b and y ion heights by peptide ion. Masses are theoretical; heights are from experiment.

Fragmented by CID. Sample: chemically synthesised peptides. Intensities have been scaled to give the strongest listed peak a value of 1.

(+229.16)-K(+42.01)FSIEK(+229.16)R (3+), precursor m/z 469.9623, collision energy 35
175.119  0.11 <y1>
266.692  1.00 <y2 2+>
317.692  0.06 <b3 2+>
331.213  0.02 <y3 2+>
374.234  0.02 <b4 2+>
387.755  0.02 <y4 2+>
400.276  0.17 <b1>
431.271  0.04 <y5 2+>
438.755  0.02 <b5 2+>
504.806  0.09 <y6 2+>
532.377  0.03 <y2>
547.344  0.10 <b2>
617.384  0.51 <b6 2+>
634.376  0.14 <b3>
661.419  0.01 <y3>
747.460  0.06 <b4>
876.503  0.29 <b5>
1008.604  0.01 <y6>

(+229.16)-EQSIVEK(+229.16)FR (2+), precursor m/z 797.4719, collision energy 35
322.187  0.05 <y2>
359.213  0.44 <b1>
454.282  0.02 <y5 2+>
487.271  0.35 <b2>
510.824  0.02 <y6 2+>
554.340  0.03 <y7 2+>
574.303  0.42 <b3>
618.369  0.56 <y8 2+>
636.882  0.34 <b7 2+>
679.445  1.00 <y3>
687.387  0.43 <b4>
710.416  0.62 <b8 2+>
786.456  0.24 <b5>
808.488  0.26 <y4>
907.556  0.50 <y5>
915.498  0.77 <b6>
1020.640  0.27 <y6>
1107.672  0.47 <y7>
1235.731  0.50 <y8>
1272.756  0.13 <b7>
1419.825  0.35 <b8>

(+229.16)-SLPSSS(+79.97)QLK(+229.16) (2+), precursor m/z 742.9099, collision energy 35
317.202  0.41 <b1>
376.276  0.47 <y1>
430.286  1.00 <b2>
479.744  0.02 <y6 2+>
489.360  0.21 <y2>
527.339  0.06 <b3>
528.270  0.03 <y7 2+>
584.812  0.07 <y8 2+>
614.371  0.20 <b4>
617.418  0.59 <y3>
701.403  0.19 <b5>
784.417  0.07 <y4>
868.401  0.03 <b6>
871.449  0.05 <y5>
958.481  0.37 <y6>
996.460  0.02 <b7>
1055.534  0.76 <y7>
1109.544  0.23 <b8>
1168.618  0.08 <y8>

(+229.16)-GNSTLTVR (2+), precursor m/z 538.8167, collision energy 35
175.119  0.60 <y1>
244.663  0.01 <y4 2+>
274.187  0.09 <y2>
287.192  0.08 <b1>
338.703  0.01 <y6 2+>
375.235  0.15 <y3>
395.725  0.01 <y7 2+>
401.235  0.21 <b2>
488.267  0.29 <b3>
589.314  0.54 <b4>
676.399  0.20 <y6>
702.398  0.71 <b5>
790.442  0.15 <y7>
803.446  1.00 <b6>
902.514  0.64 <b7>

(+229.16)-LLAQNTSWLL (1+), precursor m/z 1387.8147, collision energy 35
456.338  0.05 <b2>
527.375  0.06 <b3>
655.434  0.10 <b4>
769.477  0.12 <b5>
870.525  0.15 <b6>
957.557  0.26 <b7>
1045.568  0.01 <y9>
1143.636  0.48 <b8>
1256.720  1.00 <b9>

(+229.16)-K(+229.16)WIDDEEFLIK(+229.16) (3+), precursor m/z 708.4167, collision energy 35
294.218  0.02 <b1 2+>
301.726  0.02 <y3 2+>
375.260  0.02 <y4 2+>
376.276  0.41 <y1>
387.257  0.06 <b2 2+>
439.781  0.02 <y5 2+>
443.799  0.09 <b3 2+>
489.360  0.36 <y2>
501.313  0.55 <b4 2+>
504.302  0.02 <y6 2+>
558.826  0.86 <b5 2+>
587.428  0.06 <b1>
602.444  0.28 <y3>
619.329  0.05 <y8 2+>
623.348  0.30 <b6 2+>
675.871  0.14 <y9 2+>
687.869  1.00 <b7 2+>
749.512  0.22 <y4>
761.403  0.63 <b8 2+>
768.911  0.04 <y10 2+>
773.507  0.04 <b2>
817.945  0.61 <b9 2+>
874.487  0.24 <b10 2+>
878.555  0.11 <y5>
886.591  0.02 <b3>
1001.618  0.02 <b4>
1007.597  0.21 <y6>
1116.645  0.02 <b5>
1122.624  0.14 <y7>
1237.651  0.04 <y8>
1374.731  0.02 <b7>

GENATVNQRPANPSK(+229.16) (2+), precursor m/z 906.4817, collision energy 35
301.114  0.01 <b3>
376.276  0.20 <y1>
463.308  0.01 <y2>
473.199  0.07 <b5>
485.739  0.01 <b9 2+>
499.801  0.01 <y7 2+>
560.361  0.04 <y3>
563.830  0.03 <y8 2+>
569.784  0.08 <b11 2+>
572.267  0.03 <b6>
620.852  0.05 <y9 2+>
626.805  0.12 <b12 2+>
670.386  0.03 <y10 2+>
674.403  0.03 <y4>
675.331  0.04 <b13 2+>
686.310  0.03 <b7>
718.847  0.29 <b14 2+>
720.910  0.03 <y11 2+>
745.441  0.08 <y5>
756.428  0.07 <y12 2+>
813.450  1.00 <y13 2+>
814.369  0.10 <b8>
842.493  0.67 <y6>
877.971  0.63 <y14 2+>
970.470  0.02 <b9>
1067.523  0.02 <b10>
1126.653  0.01 <y8>
1138.560  0.02 <b11>
1240.696  0.02 <y9>
1252.603  0.01 <b12>
1436.688  0.05 <b14>

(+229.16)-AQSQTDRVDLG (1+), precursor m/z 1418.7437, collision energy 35
559.320  0.15 <y5>
674.347  0.02 <y6>
745.404  0.02 <b5>
860.431  0.15 <b6>
903.453  0.02 <y8>
990.485  0.03 <y9>
1016.532  0.09 <b7>
1115.601  0.04 <b8>
1118.544  0.01 <y10>
1230.628  1.00 <b9>
1343.712  0.10 <b10>

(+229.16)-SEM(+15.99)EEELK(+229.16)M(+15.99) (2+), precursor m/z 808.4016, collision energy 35
446.245  0.17 <b2>
523.311  0.08 <y2>
636.395  0.17 <y3>
722.323  0.17 <b4>
725.879  1.00 <b8 2+>
765.438  0.17 <y4>
851.365  0.17 <b5>
894.480  0.17 <y5>
980.408  0.25 <b6>
1093.492  0.17 <b7>
1170.558  0.08 <y7>

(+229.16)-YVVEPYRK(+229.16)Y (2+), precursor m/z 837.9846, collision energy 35
393.234  0.32 <b1>
478.282  0.13 <y5 2+>
492.302  0.33 <b2>
539.339  0.11 <y2>
542.803  0.02 <y6 2+>
568.819  0.03 <b7 2+>
591.370  0.29 <b3>
592.337  0.07 <y7 2+>
641.871  0.05 <y8 2+>
695.440  0.05 <y3>
720.413  0.77 <b4>
747.448  0.30 <b8 2+>
817.466  0.18 <b5>
858.503  0.02 <y4>
955.556  1.00 <y5>
980.529  0.04 <b6>
1084.599  0.22 <y6>
1136.630  0.09 <b7>
1183.667  0.34 <y7>
1282.736  0.31 <y8>